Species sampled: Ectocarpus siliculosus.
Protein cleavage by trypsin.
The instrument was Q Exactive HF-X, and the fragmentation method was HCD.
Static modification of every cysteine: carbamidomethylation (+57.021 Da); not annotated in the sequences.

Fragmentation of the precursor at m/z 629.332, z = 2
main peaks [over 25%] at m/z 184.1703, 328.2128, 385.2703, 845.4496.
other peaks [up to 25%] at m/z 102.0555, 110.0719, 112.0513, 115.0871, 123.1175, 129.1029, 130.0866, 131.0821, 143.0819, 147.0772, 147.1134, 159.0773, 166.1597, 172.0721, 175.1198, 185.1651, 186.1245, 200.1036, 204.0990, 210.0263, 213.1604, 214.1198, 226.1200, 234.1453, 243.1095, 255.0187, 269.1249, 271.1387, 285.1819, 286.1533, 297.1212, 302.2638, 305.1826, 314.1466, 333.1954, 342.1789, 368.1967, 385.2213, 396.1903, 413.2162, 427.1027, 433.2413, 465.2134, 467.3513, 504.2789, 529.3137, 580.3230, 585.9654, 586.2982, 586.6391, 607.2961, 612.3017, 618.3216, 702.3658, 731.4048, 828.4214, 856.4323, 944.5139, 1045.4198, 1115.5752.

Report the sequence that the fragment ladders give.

The precursor has m/z 629.332 and charge 2+, which gives a neutral mass of 1256.649 Da.

Reading from the C-terminal end, the y series starts at water plus a proton (19.018):
y1 147.1134: +128.0956 = K
y2 234.1453: +87.0319 = S
y3 305.1826: +71.0373 = A
y4 433.2413: +128.0587 = Q
y5 504.2789: +71.0376 = A
y6 618.3216: +114.0427 = N
y7 731.4048: +113.0832 = L/I
y8 845.4496: +114.0448 = N
y9 944.5139: +99.0643 = V
y11 1115.5752: +171.0613 = a gap (could be G + N, in either order)
Mass difference, last y ion to MH+: 142.08 = possibly A + A

b ions in order from the N-terminus, measured from a proton (1.007):
b2 143.0819: +142.0746 = possibly A + A
b3 200.1036: +57.0217 = G
b4 314.1466: +114.0430 = N
b5 413.2162: +99.0696 = V

Putting the steps together: (142.0746 Da)GNVNLNAQASK. This is not a full sequence. L stands for leucine or isoleucine, which have the same mass.

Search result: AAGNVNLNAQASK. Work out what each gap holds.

142.0746 = AA (calculated 142.074)
Peptide mass: 1256.647 Da (calculated).

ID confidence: confident, 99%
Annotated peaks:
ion	m/z
a2	115.09
y1-18	129.10
y1-17	130.09
b2	143.08
y1	147.11
b3	200.10
y2	234.15
int AGN	243.11
int GNV	271.14
a4	286.15
b4-17	297.12
y3	305.18
b4	314.15
int NLN	342.18
a5	385.22
b5-17	396.19
b5	413.22
y4	433.24
y5	504.28
y6	618.32
y7	731.40
y8-17	828.42
y8	845.45
y9	944.51
y11	1115.58